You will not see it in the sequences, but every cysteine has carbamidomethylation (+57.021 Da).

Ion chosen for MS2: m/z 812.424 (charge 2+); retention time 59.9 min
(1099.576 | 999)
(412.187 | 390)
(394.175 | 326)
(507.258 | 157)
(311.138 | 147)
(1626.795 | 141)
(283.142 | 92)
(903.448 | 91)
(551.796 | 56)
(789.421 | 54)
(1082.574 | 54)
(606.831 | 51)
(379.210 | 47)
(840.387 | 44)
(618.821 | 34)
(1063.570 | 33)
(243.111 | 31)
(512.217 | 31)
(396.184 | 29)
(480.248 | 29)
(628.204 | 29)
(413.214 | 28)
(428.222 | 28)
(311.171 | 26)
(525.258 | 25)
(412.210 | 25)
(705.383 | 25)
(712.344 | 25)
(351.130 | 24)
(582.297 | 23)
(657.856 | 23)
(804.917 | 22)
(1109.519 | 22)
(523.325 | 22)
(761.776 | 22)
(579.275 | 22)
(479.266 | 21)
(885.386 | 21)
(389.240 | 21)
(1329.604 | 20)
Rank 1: FYTIPVNGGNATEIK
Conf.: 90%
Share of listed intensity explained: 72%; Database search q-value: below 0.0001; Organism: Flavobacterium johnsoniae
What each peak is:
  1099.58 y11
  412.19 b3
  394.18 b3-18
  507.26 b4-18
  311.14 b2
  283.14 a2
  903.45 y9
  789.42 y8
  606.83 y12^2+
  243.11 internal GNA
  311.17 internal PVN
  389.24 y3

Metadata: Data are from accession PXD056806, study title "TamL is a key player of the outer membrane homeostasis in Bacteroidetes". Sample source (organism): Flavobacterium johnsoniae. Conditions of this sample: medium: CYE medium. Proteins were subjected to digestion with trypsin. Analysis was carried out on timsTOF Pro.